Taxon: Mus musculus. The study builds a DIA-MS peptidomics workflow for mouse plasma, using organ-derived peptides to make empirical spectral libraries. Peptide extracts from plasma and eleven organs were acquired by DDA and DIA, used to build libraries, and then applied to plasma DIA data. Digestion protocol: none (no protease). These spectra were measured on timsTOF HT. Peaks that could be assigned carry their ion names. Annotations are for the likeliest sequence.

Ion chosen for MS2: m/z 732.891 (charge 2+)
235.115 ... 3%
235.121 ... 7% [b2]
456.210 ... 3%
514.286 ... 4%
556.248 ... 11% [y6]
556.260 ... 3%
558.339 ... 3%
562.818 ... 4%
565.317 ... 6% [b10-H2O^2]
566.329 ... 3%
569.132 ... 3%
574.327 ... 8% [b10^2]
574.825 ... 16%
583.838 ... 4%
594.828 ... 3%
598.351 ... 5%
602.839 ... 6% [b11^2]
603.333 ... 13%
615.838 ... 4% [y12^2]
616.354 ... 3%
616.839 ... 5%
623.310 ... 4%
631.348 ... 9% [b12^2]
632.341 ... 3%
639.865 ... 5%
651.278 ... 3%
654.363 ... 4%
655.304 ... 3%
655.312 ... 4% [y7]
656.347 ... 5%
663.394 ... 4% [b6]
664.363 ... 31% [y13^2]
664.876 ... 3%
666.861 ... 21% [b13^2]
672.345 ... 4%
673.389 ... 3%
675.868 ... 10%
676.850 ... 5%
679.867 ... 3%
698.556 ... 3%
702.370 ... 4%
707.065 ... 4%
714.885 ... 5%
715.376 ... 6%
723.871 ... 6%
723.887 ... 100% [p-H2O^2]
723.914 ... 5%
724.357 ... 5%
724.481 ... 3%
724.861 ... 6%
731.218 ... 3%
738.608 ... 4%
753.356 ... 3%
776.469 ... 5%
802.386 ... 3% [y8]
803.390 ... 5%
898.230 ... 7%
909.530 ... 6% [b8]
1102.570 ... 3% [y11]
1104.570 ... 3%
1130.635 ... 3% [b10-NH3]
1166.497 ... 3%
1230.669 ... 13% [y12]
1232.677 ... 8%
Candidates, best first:
  HPKTKAFVTHGGAN (confidence 99%)
Modified residues: none | Formula: C65H101N21O18 | Explained intensity: 52% | Cleavages seen: 10 of 13 | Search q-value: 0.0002 | Measured neutral mass: 1463.767 Da